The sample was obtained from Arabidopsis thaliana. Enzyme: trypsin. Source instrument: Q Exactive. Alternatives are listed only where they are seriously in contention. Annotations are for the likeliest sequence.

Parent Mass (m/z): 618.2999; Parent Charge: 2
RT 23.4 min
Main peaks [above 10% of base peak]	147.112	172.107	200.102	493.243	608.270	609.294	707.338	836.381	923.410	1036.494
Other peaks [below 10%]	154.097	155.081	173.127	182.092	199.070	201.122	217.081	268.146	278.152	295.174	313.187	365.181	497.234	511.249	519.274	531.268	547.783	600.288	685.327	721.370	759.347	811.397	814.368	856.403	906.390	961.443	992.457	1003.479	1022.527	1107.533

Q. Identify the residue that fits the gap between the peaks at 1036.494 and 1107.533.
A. Measured gap 71.039 versus residue mass 71.037: a match to alanine (A).

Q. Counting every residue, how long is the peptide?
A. Peptide length = 11 residues.

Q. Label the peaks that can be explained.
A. 147.11 = y1 +K; 278.15 = y2 +M; 493.24 = y4 +SQ; 608.27 = y5 +D; 707.34 = y6 +V; 836.38 = y7 +E; 923.41 = y8 +S; 1036.49 = y9 +L; 1107.53 = y10 +A; 200.10 = b2 +QA; 313.19 = b3 +L; 906.39 = y8-NH3; 182.09 = b2-H2O; 295.17 = b3-H2O; 511.25 = b5-H2O; 172.11 = a2; 609.29 = parent-H2O²⁺; 173.13 = LS-CO internal; 199.07 = SE-H2O internal; 201.12 = LS internal; 217.08 = SE internal

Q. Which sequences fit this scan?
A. QALSEVDSQMK (prob. 99%)

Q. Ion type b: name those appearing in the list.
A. b2 and b3.

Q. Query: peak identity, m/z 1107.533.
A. The annotation at m/z 1107.533 is y10, which stands for the last 10 residues (ALSEVDSQMK), charge 1+.